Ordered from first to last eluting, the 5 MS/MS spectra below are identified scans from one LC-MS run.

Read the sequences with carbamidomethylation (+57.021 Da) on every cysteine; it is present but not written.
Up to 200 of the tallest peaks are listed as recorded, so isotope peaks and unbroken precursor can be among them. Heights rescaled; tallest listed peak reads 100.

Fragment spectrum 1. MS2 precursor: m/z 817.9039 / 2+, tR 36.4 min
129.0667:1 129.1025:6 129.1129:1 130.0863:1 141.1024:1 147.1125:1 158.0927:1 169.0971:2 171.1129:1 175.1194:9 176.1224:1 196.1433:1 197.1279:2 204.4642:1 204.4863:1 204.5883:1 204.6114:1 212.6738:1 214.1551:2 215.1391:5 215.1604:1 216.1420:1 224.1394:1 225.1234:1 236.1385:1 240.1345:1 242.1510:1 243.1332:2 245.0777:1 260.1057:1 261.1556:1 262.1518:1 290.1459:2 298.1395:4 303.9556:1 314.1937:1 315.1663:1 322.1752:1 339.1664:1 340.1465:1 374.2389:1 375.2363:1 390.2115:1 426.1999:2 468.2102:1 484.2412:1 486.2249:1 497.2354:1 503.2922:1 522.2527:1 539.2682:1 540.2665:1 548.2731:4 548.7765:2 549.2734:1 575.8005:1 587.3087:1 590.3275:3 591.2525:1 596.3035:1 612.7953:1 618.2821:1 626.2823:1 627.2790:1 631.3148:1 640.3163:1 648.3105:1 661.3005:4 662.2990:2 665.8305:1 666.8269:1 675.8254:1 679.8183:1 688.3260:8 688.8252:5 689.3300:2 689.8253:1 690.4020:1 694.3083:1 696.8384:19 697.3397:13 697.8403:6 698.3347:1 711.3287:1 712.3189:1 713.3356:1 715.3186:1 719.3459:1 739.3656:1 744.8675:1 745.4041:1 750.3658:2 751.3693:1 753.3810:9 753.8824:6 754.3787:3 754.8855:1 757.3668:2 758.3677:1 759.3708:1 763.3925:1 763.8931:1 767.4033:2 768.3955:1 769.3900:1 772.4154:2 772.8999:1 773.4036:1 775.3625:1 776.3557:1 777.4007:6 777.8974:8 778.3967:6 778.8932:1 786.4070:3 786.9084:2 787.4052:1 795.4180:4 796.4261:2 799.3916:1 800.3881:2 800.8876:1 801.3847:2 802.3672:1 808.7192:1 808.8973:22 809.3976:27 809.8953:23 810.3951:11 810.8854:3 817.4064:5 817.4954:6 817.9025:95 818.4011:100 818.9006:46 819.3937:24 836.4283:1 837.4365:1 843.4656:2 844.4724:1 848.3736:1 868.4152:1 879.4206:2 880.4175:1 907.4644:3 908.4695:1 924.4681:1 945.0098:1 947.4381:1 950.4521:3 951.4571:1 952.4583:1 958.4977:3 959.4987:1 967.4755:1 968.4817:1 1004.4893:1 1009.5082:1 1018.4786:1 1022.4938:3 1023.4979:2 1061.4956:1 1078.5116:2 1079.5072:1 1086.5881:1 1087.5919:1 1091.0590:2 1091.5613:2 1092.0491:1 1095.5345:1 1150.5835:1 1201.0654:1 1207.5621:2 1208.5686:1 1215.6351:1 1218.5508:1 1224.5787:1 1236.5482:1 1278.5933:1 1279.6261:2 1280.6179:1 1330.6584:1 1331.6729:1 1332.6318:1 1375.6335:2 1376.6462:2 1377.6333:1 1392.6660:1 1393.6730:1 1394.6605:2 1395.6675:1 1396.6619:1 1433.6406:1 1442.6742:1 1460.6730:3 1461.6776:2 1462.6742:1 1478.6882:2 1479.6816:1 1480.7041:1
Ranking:
- ELPAEQAEYCIRR - 0.99
Peak labels:
* 129.1129 = immonium R
* 141.1024 = internal-PA-CO
* 158.0927 = y1-NH3
* 169.0971 = internal-PA
* 175.1194 = y1
* 176.1224 = y1 13C
* 215.1391 = a2
* 216.1420 = a2 13C
* 225.1234 = b2-H2O
* 243.1332 = b2
* 298.1395 = internal-PAE
* 314.1937 = y2-NH3
* 322.1752 = b3-H2O
* 426.1999 = internal-PAEQ
* 484.2412 = y7++
* 497.2354 = internal-PAEQA
* 522.2527 = b5-H2O
* 539.2682 = y8-H2O++
* 540.2665 = b5
* 548.2731 = y8++
* 548.7765 = y8++ 13C
* 549.2734 = y8++ 13C2
* 587.3087 = y4-NH3
* 612.7953 = y9++
* 626.2823 = internal-PAEQAE
* 648.3105 = y10++
* 688.3260 = y11-NH3++
* 688.8252 = y11-NH3++ 13C
* 689.3300 = y11-NH3++ 13C2
* 689.8253 = y11-NH3++ 13C3
* 696.8384 = y11++
* 697.3397 = y11++ 13C
* 697.8403 = y11++ 13C2
* 739.3656 = b7
* 744.8675 = y12-NH3++
* 750.3658 = y5-NH3
* 751.3693 = y5-NH3 13C
* 753.3810 = y12++
* 753.8824 = y12++ 13C
* 754.3787 = y12++ 13C2
* 754.8855 = y12++ 13C3
* 767.4033 = y5
* 808.8973 = parent-H2O++
* 809.3976 = parent-NH3++
* 809.8953 = parent-NH3++ 13C
* 810.3951 = parent-NH3++ 13C2
* 817.9025 = parent++
* 818.4011 = parent++ 13C
* 818.9006 = parent++ 13C2
* 868.4152 = b8
* 879.4206 = y6-NH3
* 880.4175 = y6-NH3 13C
* 950.4521 = y7-NH3
* 951.4571 = y7-NH3 13C
* 952.4583 = y7-NH3 13C2
* 967.4755 = y7
* 968.4817 = y7 13C
* 1078.5116 = y8-NH3
* 1079.5072 = y8-NH3 13C
* 1095.5345 = y8
* 1207.5621 = y9-NH3
* 1208.5686 = y9-NH3 13C
* 1224.5787 = y9
* 1278.5933 = y10-NH3
* 1375.6335 = y11-NH3
* 1376.6462 = y11-NH3 13C
* 1392.6660 = y11
* 1393.6730 = y11 13C
* 1442.6742 = b12-H2O
* 1460.6730 = b12
* 1461.6776 = b12 13C
* 1462.6742 = b12 13C2
Probable co-eluting peptide: QLDEKDAM(+15.99)VSQLSR [z=2] - b2 242.1510, y2 262.1518, y3 375.2363, y4 503.2922, y5 590.3275, y7 836.4283, y8 907.4644, y9 1022.4938, y10 1150.5835, y11 1279.6261, y12 1394.6605

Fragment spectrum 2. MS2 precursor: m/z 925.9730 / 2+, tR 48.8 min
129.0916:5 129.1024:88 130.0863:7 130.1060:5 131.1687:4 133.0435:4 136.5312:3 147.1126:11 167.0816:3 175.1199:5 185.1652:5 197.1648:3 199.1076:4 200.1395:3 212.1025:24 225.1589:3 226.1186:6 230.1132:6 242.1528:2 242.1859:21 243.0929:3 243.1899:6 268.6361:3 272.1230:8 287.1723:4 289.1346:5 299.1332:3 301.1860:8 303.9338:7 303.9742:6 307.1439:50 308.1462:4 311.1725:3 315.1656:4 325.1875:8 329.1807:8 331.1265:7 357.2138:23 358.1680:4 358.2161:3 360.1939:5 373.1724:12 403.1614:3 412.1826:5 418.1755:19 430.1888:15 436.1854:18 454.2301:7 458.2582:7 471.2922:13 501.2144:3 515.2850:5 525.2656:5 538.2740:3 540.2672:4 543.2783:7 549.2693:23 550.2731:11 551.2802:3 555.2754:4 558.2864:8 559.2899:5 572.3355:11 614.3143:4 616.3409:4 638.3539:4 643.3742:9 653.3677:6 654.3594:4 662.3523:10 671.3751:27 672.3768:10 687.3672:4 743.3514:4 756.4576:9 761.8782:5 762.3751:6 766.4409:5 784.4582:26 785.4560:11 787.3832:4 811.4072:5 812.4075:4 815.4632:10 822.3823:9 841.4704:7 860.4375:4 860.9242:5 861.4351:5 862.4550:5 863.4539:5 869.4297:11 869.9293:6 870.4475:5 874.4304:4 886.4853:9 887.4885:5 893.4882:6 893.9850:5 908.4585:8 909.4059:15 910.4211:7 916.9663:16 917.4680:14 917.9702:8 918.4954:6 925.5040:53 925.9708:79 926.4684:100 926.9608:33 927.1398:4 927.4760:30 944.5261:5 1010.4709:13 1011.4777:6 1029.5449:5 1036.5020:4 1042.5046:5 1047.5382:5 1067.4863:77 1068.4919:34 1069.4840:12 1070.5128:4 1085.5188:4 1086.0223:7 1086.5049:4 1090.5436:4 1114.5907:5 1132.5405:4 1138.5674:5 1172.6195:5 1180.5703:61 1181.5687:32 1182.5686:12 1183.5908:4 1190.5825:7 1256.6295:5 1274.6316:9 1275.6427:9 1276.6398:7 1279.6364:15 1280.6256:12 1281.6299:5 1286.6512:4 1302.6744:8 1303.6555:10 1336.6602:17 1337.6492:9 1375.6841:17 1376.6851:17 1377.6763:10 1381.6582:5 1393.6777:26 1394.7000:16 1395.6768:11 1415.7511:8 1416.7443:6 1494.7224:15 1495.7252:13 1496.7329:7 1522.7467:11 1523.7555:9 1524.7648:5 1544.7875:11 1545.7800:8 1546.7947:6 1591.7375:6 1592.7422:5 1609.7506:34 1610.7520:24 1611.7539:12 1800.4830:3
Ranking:
- LKDTGGVLGTSCILECK - 0.99
Peak labels:
* 129.1024 = y1-H2O
* 130.0863 = y1-NH3
* 130.1060 = y1-H2O 13C
* 133.0435 = immonium C(cam)
* 147.1126 = y1
* 225.1589 = b2-NH3
* 242.1859 = b2
* 243.1899 = b2 13C
* 289.1346 = y2-H2O
* 307.1439 = y2
* 308.1462 = y2 13C
* 315.1656 = internal-TGGV
* 331.1265 = internal-DTGG
* 357.2138 = b3
* 358.2161 = b3 13C
* 403.1614 = internal-LEC
* 418.1755 = y3-H2O
* 436.1854 = y3
* 458.2582 = b4
* 515.2850 = b5
* 549.2693 = y4
* 550.2731 = y4 13C
* 551.2802 = y4 13C2
* 555.2754 = b6-NH3
* 643.3742 = a7
* 653.3677 = b7-H2O
* 662.3523 = y5
* 671.3751 = b7
* 672.3768 = b7 13C
* 756.4576 = a8
* 766.4409 = b8-H2O
* 784.4582 = b8
* 785.4560 = b8 13C
* 822.3823 = y6
* 841.4704 = b9
* 860.9242 = y16-NH3++
* 869.4297 = y16++
* 869.9293 = y16++ 13C
* 909.4059 = y7
* 916.9663 = parent-H2O++
* 917.4680 = parent-H2O++ 13C
* 917.9702 = parent-H2O++ 13C2
* 925.9708 = parent++
* 926.4684 = parent++ 13C
* 1010.4709 = y8
* 1011.4777 = y8 13C
* 1029.5449 = b11
* 1067.4863 = y9
* 1068.4919 = y9 13C
* 1180.5703 = y10
* 1181.5687 = y10 13C
* 1182.5686 = y10 13C2
* 1279.6364 = y11
* 1302.6744 = b13
* 1336.6602 = y12
* 1375.6841 = y13-H2O
* 1376.6851 = y13-H2O 13C
* 1393.6777 = y13
* 1415.7511 = b14
* 1416.7443 = b14 13C
* 1494.7224 = y14
* 1495.7252 = y14 13C
* 1496.7329 = y14 13C2
* 1544.7875 = b15
* 1545.7800 = b15 13C
* 1546.7947 = b15 13C2
* 1591.7375 = y15-H2O
* 1592.7422 = y15-H2O 13C
* 1609.7506 = y15
* 1610.7520 = y15 13C
* 1611.7539 = y15 13C2
Probable co-eluting peptide: GTAVFTCDIAKDTPNIK [z=2] - b3 230.1132, b4 329.1807, y4 471.2922, y5 572.3355, y6 687.3672, y7 815.4632, y11 1274.6316, y13 1522.7467

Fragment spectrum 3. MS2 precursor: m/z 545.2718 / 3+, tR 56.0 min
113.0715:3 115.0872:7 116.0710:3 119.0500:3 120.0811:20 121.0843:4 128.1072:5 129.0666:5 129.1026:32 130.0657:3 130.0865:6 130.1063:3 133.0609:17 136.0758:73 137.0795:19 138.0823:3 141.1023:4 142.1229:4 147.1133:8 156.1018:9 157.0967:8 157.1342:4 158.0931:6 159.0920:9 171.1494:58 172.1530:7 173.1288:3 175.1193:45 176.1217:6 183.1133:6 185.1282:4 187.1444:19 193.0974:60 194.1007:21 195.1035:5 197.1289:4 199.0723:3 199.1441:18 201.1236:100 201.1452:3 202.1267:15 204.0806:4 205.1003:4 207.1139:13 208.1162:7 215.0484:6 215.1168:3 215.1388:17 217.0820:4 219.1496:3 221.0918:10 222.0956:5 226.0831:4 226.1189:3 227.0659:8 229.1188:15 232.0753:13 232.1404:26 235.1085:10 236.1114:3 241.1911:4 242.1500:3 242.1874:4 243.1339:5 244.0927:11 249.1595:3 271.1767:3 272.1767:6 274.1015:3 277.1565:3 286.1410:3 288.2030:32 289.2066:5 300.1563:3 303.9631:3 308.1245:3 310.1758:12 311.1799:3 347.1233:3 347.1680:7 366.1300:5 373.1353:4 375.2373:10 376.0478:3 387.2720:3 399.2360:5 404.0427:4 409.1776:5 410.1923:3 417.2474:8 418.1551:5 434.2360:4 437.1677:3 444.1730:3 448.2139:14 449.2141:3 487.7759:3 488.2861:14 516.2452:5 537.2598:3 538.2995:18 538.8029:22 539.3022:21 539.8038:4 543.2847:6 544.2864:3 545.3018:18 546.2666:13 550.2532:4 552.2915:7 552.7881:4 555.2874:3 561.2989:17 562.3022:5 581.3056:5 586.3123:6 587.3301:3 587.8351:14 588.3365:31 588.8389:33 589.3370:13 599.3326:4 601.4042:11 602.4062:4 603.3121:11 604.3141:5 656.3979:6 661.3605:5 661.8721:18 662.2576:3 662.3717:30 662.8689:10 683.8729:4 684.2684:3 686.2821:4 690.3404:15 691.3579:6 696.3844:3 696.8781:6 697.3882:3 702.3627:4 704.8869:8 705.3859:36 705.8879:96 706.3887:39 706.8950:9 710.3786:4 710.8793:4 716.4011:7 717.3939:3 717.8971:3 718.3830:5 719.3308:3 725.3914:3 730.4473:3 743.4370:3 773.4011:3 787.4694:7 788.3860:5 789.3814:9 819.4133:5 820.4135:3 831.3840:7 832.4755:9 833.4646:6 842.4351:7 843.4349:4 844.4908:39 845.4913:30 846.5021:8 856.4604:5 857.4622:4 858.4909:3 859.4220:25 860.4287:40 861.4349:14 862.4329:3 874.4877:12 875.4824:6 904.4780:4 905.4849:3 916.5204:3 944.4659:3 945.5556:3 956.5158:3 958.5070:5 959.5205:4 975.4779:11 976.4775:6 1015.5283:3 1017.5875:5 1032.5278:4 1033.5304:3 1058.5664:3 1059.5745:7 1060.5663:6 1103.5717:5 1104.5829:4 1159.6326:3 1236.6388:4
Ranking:
- ACWLKDGIELTDGR - 0.90
Peak labels:
* 158.0931 = y1-NH3
* 159.0920 = immonium W
* 175.1193 = y1
* 176.1217 = y1 13C
* 204.0806 = a2
* 215.1168 = y2-NH3
* 232.0753 = b2
* 232.1404 = y2
* 347.1680 = y3
* 418.1551 = b3
* 448.2139 = y4
* 449.2141 = y4 13C
* 537.2598 = b9++
* 543.2847 = y5-H2O
* 544.2864 = y5-H2O 13C
* 552.2915 = y10++
* 552.7881 = y10++ 13C
* 561.2989 = y5
* 562.3022 = y5 13C
* 690.3404 = y6
* 831.3840 = b7
* 842.4351 = y8-H2O
* 843.4349 = y8-H2O 13C
* 944.4659 = b8
* 975.4779 = y9
* 976.4775 = y9 13C
* 1103.5717 = y10
* 1104.5829 = y10 13C

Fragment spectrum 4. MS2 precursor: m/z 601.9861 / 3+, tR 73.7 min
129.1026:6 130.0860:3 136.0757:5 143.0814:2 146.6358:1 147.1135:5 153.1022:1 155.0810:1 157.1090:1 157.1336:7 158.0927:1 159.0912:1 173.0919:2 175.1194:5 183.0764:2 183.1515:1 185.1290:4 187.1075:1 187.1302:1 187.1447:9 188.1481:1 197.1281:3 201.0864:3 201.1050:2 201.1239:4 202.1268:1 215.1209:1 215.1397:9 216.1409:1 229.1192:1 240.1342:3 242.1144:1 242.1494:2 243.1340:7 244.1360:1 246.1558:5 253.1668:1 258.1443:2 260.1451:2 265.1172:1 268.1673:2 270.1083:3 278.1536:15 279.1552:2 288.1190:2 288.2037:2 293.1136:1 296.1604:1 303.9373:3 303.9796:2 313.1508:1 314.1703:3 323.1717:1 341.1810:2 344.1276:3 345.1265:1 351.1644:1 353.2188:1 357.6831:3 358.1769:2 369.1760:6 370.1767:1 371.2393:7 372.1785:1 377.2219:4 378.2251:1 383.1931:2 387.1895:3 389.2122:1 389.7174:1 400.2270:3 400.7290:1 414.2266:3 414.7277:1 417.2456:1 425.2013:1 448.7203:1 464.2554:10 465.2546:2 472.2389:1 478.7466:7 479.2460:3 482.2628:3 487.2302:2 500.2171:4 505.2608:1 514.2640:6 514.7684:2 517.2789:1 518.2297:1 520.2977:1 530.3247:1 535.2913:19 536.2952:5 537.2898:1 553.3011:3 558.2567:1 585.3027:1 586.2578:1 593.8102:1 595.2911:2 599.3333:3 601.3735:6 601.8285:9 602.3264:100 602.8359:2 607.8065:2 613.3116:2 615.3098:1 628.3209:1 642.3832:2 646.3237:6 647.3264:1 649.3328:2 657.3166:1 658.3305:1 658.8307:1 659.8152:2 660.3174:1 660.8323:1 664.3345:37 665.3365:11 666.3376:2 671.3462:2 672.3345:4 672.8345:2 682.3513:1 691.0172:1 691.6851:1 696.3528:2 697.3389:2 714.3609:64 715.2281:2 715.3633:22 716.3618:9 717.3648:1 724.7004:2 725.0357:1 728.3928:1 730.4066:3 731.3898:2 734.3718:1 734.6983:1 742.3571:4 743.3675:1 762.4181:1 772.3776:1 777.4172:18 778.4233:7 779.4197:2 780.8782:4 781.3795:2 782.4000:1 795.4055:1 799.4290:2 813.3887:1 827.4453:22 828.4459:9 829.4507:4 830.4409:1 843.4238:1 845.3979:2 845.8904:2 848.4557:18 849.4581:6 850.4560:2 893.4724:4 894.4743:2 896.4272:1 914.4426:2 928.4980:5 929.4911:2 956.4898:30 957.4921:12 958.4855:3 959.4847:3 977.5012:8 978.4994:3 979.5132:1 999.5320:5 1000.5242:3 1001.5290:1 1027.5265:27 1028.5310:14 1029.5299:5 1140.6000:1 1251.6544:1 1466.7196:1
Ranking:
- TIRPMDIEAIEASVMK - 0.99
Peak labels:
* 129.1026 = y1-H2O
* 130.0860 = y1-NH3
* 147.1135 = y1
* 157.1336 = internal-AI-CO
* 173.0919 = internal-EA-CO
* 183.0764 = internal-EA-H2O
* 185.1290 = internal-AI
* 187.1075 = internal-SV
* 187.1447 = a2
* 188.1481 = a2 13C
* 197.1281 = b2-H2O
* 201.0864 = internal-EA
* 201.1239 = internal-DI-CO
* 202.1268 = internal-DI-CO 13C
* 215.1397 = b2
* 216.1409 = b2 13C
* 229.1192 = internal-DI
* 240.1342 = internal-ASV-H2O
* 243.1340 = internal-IE
* 244.1360 = internal-IE 13C
* 258.1443 = internal-ASV
* 260.1451 = y2-H2O
* 270.1083 = internal-EAS-H2O
* 278.1536 = y2
* 279.1552 = y2 13C
* 288.1190 = internal-EAS
* 296.1604 = internal-IEA-H2O
* 314.1703 = internal-IEA
* 344.1276 = internal-PMD
* 357.6831 = b6++
* 371.2393 = b3
* 377.2219 = y3
* 378.2251 = y3 13C
* 387.1895 = internal-EASV
* 389.2122 = y7++
* 389.7174 = y7++ 13C
* 414.2266 = b7++
* 414.7277 = b7++ 13C
* 464.2554 = y4
* 465.2546 = y4 13C
* 478.7466 = b8++
* 479.2460 = b8++ 13C
* 505.2608 = b9-H2O++
* 514.2640 = b9++
* 514.7684 = b9++ 13C
* 517.2789 = y5-H2O
* 535.2913 = y5
* 536.2952 = y5 13C
* 586.2578 = internal-PMDIE
* 599.3333 = b5
* 646.3237 = y6-H2O
* 647.3264 = y6-H2O 13C
* 664.3345 = y6
* 665.3365 = y6 13C
* 666.3376 = y6 13C2
* 696.3528 = b6-H2O
* 697.3389 = b6-NH3
* 714.3609 = b6
* 715.3633 = b6 13C
* 716.3618 = b6 13C2
* 717.3648 = b6 13C3
* 777.4172 = y7
* 778.4233 = y7 13C
* 779.4197 = y7 13C2
* 795.4055 = y14++
* 827.4453 = b7
* 828.4459 = b7 13C
* 829.4507 = b7 13C2
* 830.4409 = y8-H2O
* 848.4557 = y8
* 849.4581 = y8 13C
* 850.4560 = y8 13C2
* 928.4980 = a8
* 956.4898 = b8
* 957.4921 = b8 13C
* 959.4847 = y9-H2O
* 977.5012 = y9
* 978.4994 = y9 13C
* 999.5320 = a9
* 1027.5265 = b9
* 1028.5310 = b9 13C
* 1029.5299 = b9 13C2
* 1140.6000 = b10

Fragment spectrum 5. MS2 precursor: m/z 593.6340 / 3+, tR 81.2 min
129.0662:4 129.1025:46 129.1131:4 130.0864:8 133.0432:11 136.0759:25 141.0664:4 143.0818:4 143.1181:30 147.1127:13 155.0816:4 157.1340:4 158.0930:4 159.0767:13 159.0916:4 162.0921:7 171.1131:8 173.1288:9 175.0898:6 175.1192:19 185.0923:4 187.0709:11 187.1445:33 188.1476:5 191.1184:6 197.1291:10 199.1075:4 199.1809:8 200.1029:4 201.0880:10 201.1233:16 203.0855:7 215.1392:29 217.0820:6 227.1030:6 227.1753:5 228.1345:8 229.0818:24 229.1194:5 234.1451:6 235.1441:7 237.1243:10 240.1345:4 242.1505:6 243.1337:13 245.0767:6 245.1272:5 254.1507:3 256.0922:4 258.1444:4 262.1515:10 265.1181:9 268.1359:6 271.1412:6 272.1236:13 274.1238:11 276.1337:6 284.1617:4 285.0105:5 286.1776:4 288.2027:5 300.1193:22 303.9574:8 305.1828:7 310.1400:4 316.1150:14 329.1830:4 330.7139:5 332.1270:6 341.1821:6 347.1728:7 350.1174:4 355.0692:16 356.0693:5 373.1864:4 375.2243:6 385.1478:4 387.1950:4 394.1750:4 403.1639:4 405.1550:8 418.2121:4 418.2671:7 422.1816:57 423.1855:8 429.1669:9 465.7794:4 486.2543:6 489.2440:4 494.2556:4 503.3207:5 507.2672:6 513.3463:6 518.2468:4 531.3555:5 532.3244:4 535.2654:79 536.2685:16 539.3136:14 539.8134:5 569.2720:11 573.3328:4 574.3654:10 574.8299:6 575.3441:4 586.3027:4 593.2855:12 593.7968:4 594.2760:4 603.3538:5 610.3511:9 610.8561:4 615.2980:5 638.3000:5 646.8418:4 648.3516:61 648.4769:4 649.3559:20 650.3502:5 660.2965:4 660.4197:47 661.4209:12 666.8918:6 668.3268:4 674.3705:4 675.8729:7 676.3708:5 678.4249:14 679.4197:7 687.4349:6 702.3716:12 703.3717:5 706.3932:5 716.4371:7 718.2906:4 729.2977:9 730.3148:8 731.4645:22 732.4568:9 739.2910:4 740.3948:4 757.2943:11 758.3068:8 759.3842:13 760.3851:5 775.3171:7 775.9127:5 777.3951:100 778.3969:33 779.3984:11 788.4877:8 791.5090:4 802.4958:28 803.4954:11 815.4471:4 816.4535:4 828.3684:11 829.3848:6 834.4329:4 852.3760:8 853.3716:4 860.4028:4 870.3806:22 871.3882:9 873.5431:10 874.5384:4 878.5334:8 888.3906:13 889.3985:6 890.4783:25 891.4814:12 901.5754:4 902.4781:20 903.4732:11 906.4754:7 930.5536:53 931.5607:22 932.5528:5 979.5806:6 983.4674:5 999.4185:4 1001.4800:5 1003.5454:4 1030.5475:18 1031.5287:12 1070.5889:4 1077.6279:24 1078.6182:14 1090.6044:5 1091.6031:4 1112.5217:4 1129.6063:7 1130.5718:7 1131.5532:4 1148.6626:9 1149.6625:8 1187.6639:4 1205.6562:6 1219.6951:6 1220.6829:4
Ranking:
- (+42.01)-ADAEMAAFGAAAPFLRK - 0.99
Peak labels:
* 129.1025 = y1-H2O
* 129.1131 = immonium R
* 130.0864 = y1-NH3
* 147.1127 = y1
* 200.1029 = internal-GAA
* 201.0880 = a2
* 229.0818 = b2
* 240.1345 = internal-AAP
* 271.1412 = internal-GAAA
* 272.1236 = a3
* 274.1238 = internal-MAA
* 276.1337 = internal-AFG
* 300.1193 = b3
* 316.1150 = internal-DAE
* 330.7139 = y5++
* 332.1270 = internal-AEM
* 347.1728 = internal-AAFG
* 403.1639 = internal-AEMA
* 429.1669 = b4
* 465.7794 = y9++
* 539.3136 = y10++
* 539.8134 = y10++ 13C
* 574.8299 = y11++
* 610.3511 = y12++
* 610.8561 = y12++ 13C
* 660.4197 = y5
* 661.4209 = y5 13C
* 675.8729 = y13++
* 676.3708 = y13++ 13C
* 731.4645 = y6
* 740.3948 = y14++
* 775.9127 = y15++
* 802.4958 = y7
* 803.4954 = y7 13C
* 930.5536 = y9
* 931.5607 = y9 13C
* 1077.6279 = y10
* 1148.6626 = y11
* 1149.6625 = y11 13C
* 1219.6951 = y12
Probable co-eluting peptide: TLASLSPETSLFIIASK [z=3] - b2 215.1392, y2 234.1451, b3 286.1776, y3 305.1828, y4 418.2671, y7 791.5090, y8 878.5334, y9 979.5806

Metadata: The material is from Mus musculus. Enzyme used for proteolysis: trypsin. Acquisition details: instrument Q Exactive HF, fragmentation HCD.